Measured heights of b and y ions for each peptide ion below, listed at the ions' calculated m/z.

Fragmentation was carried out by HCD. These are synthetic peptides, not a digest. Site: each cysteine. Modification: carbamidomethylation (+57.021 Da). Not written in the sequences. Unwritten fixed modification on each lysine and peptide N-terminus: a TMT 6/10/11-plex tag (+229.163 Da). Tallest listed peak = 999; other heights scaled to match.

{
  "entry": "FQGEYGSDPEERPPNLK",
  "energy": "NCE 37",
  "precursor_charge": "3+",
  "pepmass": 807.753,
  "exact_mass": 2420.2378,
  "moz": [350.7314, 376.2757, 377.2386, 399.2578, 477.3083, 489.3598, 505.2972, 541.8296, 562.3187, 603.4027, 654.8773, 691.3613, 700.4555, 784.4175, 797.5082, 812.8757, 854.4246, 865.9492, 911.4460, 958.9812, 998.4781, 1023.0105, 1023.4919, 1113.5050, 1308.7473, 1339.6003, 1468.6429],
  "abundance": [30, 100, 140, 120, 130, 50, 120, 220, 50, 50, 999, 170, 110, 10, 340, 30, 60, 30, 50, 30, 30, 20, 30, 430, 60, 20, 10],
  "annotation": ["y4^2+", "y1", "b1", "y5^2+", "y6^2+", "y2", "b2", "y7^2+", "b3", "y3", "y9^2+", "b4", "y4", "y12^2+", "y5", "b12^2+", "b5", "y13^2+", "b6", "y15^2+", "b7", "y16^2+", "b16^2+", "b8", "y9", "b10", "b11"]
}

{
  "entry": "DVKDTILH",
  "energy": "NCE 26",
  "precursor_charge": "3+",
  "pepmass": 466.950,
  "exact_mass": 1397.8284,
  "moz": [156.0768, 269.1608, 345.1971, 458.7788, 483.2926, 509.3027, 565.8447, 622.3867],
  "abundance": [569, 100, 10, 140, 20, 170, 569, 999],
  "annotation": ["y1", "y2", "b1", "b4^2+", "y4", "b5^2+", "b6^2+", "b7^2+"]
}

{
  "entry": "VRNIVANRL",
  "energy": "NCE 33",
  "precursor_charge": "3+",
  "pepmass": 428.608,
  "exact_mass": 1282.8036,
  "moz": [132.1019, 243.1735, 300.1950, 329.2386, 356.7370, 402.2459, 406.2712, 441.7898, 473.2831, 498.8112, 572.3515, 685.4355, 799.4785],
  "abundance": [67, 533, 466, 133, 200, 133, 333, 400, 999, 400, 599, 133, 67],
  "annotation": ["y1", "b2^2+", "b3^2+", "b1", "b4^2+", "y3", "b5^2+", "b6^2+", "y4", "b7^2+", "y5", "y6", "y7"]
}

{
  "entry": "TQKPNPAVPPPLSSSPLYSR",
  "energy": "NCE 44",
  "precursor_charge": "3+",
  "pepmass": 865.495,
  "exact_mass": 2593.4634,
  "moz": [175.1190, 262.1510, 331.2179, 408.7708, 425.2143, 457.2972, 459.2765, 514.3187, 538.2984, 562.8450, 598.3636, 602.3220, 635.3511, 647.8978, 722.3832, 809.4152, 816.5344, 896.4472, 1009.5313, 1027.6300, 1106.5841, 1124.6829, 1195.7200, 1203.6368, 1300.6896, 1399.7579],
  "abundance": [230, 40, 190, 250, 50, 40, 200, 999, 20, 210, 200, 60, 190, 30, 70, 100, 210, 320, 180, 190, 300, 30, 30, 160, 180, 20],
  "annotation": ["y1", "y2", "b1", "b3^2+", "y3", "b4^2+", "b2", "b5^2+", "y4", "b6^2+", "b7^2+", "y11^2+", "y5", "b8^2+", "y6", "y7", "b3", "y8", "y9", "b5", "y10", "b6", "b7", "y11", "y12", "y13"]
}

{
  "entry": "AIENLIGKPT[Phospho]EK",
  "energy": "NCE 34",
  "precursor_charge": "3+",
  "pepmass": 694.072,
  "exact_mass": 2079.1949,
  "moz": [301.2073, 376.2757, 414.2914, 505.3183, 543.3340, 599.3359, 649.4158, 655.8779, 657.3769, 770.4610, 783.3851, 883.5450, 940.5665],
  "abundance": [190, 190, 200, 240, 130, 60, 999, 20, 140, 140, 30, 90, 30],
  "annotation": ["b1", "y1", "b2", "y2", "b3", "y6^2+", "b8^2+", "y7^2+", "b4", "b5", "y4", "b6", "b7"]
}

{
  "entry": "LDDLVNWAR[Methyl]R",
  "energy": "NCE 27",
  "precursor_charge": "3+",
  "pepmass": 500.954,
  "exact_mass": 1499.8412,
  "moz": [175.1190, 301.6797, 343.2543, 358.7012, 408.2354, 416.2728, 458.2812, 464.7774, 522.2909, 573.3082, 579.8044, 602.3521, 663.8720, 686.3922, 716.3951, 785.4606, 899.5035],
  "abundance": [150, 20, 20, 70, 20, 40, 110, 999, 180, 539, 40, 20, 180, 250, 50, 70, 50],
  "annotation": ["y1", "y4^2+", "b1", "y5^2+", "y6^2+", "y3", "b2", "y7^2+", "y8^2+", "b3", "y9^2+", "y4", "b9^2+", "b4", "y5", "b5", "b6"]
}

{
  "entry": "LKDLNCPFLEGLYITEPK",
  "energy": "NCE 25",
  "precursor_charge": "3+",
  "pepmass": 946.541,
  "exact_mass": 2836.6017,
  "moz": [376.2757, 408.2732, 473.3285, 490.2867, 521.8367, 601.8520, 602.3711, 650.3784, 696.4028, 703.4188, 723.9126, 780.4547, 815.5391, 816.5028, 818.4634, 844.9760, 873.4866, 898.4787, 930.0287, 979.5662, 1011.5604, 1012.0422, 1042.6661, 1068.1024, 1092.6503, 1118.6262, 1149.6716, 1183.1476, 1202.6968, 1278.7142, 1391.7983, 1446.8179, 1559.9020, 1635.9196, 1688.9446, 1859.0502],
  "abundance": [40, 110, 759, 10, 30, 130, 210, 30, 10, 619, 230, 370, 50, 390, 50, 639, 490, 10, 999, 460, 829, 629, 30, 579, 60, 180, 200, 320, 50, 110, 30, 20, 20, 20, 20, 10],
  "annotation": ["y1", "b3^2+", "y2", "y6^2+", "b5^2+", "b6^2+", "y3", "b7^2+", "y10^2+", "y4", "b8^2+", "b9^2+", "b3", "y5", "y12^2+", "b10^2+", "b11^2+", "y13^2+", "b12^2+", "y6", "b13^2+", "y15^2+", "b5", "b14^2+", "y7", "b15^2+", "y8", "b16^2+", "b6", "y9", "y10", "b8", "b9", "y12", "b10", "b12"]
}

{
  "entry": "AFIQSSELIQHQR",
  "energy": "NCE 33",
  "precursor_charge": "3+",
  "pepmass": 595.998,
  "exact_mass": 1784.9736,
  "moz": [175.1190, 220.6219, 284.6512, 301.2073, 303.1775, 341.1932, 397.7352, 440.2365, 448.2757, 462.2565, 505.7725, 549.2885, 561.3598, 568.2950, 681.3791, 689.4184, 776.4504, 794.4631, 863.4824, 923.5057, 992.5250, 1010.5378, 1097.5698, 1105.6091],
  "abundance": [358, 95, 53, 147, 368, 168, 74, 599, 862, 126, 74, 95, 925, 999, 715, 421, 210, 400, 126, 200, 421, 137, 231, 168],
  "annotation": ["y1", "y3^2+", "y4^2+", "b1", "y2", "y5^2+", "y6^2+", "y3", "b2", "y7^2+", "y8^2+", "y9^2+", "b3", "y4", "y5", "b4", "b5", "y6", "b6", "y7", "b7", "y8", "y9", "b8"]
}